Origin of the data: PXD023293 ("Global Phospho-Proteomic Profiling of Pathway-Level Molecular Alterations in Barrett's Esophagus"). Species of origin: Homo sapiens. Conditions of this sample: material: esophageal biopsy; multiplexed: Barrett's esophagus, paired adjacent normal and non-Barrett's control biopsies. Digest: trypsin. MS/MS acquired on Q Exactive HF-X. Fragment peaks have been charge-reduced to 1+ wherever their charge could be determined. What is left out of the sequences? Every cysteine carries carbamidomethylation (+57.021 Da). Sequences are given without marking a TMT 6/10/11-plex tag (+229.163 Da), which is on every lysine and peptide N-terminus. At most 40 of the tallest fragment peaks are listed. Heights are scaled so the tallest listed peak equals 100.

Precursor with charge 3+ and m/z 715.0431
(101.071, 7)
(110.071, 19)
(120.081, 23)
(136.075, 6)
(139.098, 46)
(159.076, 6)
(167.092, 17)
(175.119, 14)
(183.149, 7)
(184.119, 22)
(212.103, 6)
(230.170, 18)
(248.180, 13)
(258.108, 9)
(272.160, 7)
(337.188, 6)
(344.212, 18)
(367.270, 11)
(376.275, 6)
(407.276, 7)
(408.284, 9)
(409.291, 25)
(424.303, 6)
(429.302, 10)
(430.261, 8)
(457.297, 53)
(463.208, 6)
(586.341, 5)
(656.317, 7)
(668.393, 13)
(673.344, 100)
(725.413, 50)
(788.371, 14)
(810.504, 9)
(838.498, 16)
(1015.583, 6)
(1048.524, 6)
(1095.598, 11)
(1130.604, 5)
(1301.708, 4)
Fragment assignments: Imm-Q at 101.071; Imm-F at 120.081; y1+ at 175.119; int PN at 212.103; whole tag at 230.170; int QE at 258.108; b1+ at 344.212; a2+ at 429.302; b2+ at 457.297; y3+ at 463.208; y5-NH3+ at 656.317; b4+ at 668.393; y5+ at 673.344; b5+ at 725.413; y6+ at 788.371; a6+ at 810.504; b6+ at 838.498; y8+ at 1048.524; b8+ at 1095.598
Best hit: NIPNGLQEFLDPLCQR [99%]
Modifications: only the fixed ones
Monoisotopic mass: 2142.1095 Da
Matched intensity: 62%
Bond coverage: 10 of 15
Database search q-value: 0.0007
From protein: Afadin (AFDN, P55196)
Taxon: Homo sapiens
Residues whose order the peaks leave open: P3-N4, Q7-E8, F9-L10, P12-L13, C14-Q15